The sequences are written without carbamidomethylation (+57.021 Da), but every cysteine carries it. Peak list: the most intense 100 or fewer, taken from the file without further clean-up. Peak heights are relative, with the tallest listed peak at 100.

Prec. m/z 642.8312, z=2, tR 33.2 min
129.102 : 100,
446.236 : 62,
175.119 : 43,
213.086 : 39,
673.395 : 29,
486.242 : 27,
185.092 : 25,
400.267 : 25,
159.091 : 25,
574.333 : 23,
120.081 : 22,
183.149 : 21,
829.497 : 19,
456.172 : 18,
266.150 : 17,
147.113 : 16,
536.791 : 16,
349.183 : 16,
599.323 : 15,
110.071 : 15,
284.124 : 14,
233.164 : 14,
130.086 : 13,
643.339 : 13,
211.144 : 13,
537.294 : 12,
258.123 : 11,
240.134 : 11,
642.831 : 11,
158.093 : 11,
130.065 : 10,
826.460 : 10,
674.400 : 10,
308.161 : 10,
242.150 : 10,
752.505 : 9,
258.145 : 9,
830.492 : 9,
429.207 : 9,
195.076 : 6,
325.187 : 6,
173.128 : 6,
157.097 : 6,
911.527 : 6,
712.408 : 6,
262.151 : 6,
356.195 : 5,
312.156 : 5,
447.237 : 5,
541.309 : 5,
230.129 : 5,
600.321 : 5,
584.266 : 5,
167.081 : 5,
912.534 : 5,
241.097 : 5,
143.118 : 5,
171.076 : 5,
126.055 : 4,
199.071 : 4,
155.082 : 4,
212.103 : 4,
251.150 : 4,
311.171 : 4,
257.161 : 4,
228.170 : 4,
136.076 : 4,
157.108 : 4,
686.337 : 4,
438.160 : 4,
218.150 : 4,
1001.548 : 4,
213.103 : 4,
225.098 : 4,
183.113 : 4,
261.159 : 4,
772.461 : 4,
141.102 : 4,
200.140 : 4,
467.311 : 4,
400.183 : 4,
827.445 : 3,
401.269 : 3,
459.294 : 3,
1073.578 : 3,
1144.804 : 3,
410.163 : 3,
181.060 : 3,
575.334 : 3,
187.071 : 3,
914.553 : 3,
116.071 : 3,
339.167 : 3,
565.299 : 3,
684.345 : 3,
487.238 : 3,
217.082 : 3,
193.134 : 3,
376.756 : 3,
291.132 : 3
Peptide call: PDAGDGVVKPSSR (firm)
Mods: none
Elemental formula: C53H89N17O20
Calculated monoisotopic mass: 1283.6470 Da
Precursor error: +0.7 ppm
Intensity explained: 39%
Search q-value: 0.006
Fragment annotation: y1-H2O = 157.108 | y1-NH3 = 158.093 | y1 = 175.119 | a2 = 185.092 | b2-H2O = 195.076 | b2 = 213.086 | y2 = 262.151 | b3 = 284.124 | y3 = 349.183 | y4-NH3 = 429.207 | b5-H2O = 438.160 | y4 = 446.236 | y4 M+1 = 447.237 | b5 = 456.172 | y11++ = 536.791 | y11++ M+1 = 537.294 | y5 = 574.333 | y5 M+1 = 575.334 | parent++ = 642.831 | parent++ M+1 = 643.339 | y6 = 673.395 | y6 M+1 = 674.400 | y7 = 772.461 | y8 = 829.497 | y10 = 1001.548

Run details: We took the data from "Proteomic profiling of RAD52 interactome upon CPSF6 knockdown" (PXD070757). The sample was obtained from Homo sapiens. The sample: strain: HEK293T; material: cells; genotype: control shRNA; treatment: RAD52-FLAG bait; extract: anti-FLAG immunoprecipitation. Proteins were digested with trypsin. Tandem mass spectra were obtained on Q Exactive by means of HCD fragmentation.